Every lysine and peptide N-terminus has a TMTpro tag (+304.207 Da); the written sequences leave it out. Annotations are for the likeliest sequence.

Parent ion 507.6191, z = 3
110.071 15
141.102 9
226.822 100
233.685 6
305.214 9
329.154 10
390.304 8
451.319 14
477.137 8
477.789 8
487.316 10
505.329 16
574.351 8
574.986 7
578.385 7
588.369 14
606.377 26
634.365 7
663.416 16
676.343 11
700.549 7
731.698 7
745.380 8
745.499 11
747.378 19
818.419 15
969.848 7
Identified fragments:
y5	676.343
y6 +A	747.378
y7 +A	818.419
b2 +LS	505.329
b3 +T	606.377
b2-18	487.316
b3-18	588.369
a1	390.304
a3	578.385
intact tag	305.214
Proposed sequence: LSTPAAQEMIR
Probability correct: 0.99
Mods: only the fixed ones
Theoretical neutral mass: 1519.8353 Da
Explained intensity: 36%
Protein: Component of the Tol biopolymer transport system (Bd2053, Q6MLF8)
Protein positions: 599-609
Stretches of unproven order: L1-S2, Q7-R11

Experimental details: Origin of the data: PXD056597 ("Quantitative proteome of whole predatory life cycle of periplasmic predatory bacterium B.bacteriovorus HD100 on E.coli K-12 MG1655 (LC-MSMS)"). Biological source: Bdellovibrio bacteriovorus HD100. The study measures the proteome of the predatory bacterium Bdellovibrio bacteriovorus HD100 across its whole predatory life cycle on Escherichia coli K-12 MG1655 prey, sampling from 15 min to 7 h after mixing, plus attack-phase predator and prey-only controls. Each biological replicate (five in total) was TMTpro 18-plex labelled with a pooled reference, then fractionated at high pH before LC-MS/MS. Conditions of this sample: strain: HD100 and K-12 MG1655; material: cell pellet; genotype: wild type; medium: Ca/HEPES buffer. The enzyme used for digestion was trypsin. Mass spectrometer: Orbitrap Fusion Lumos.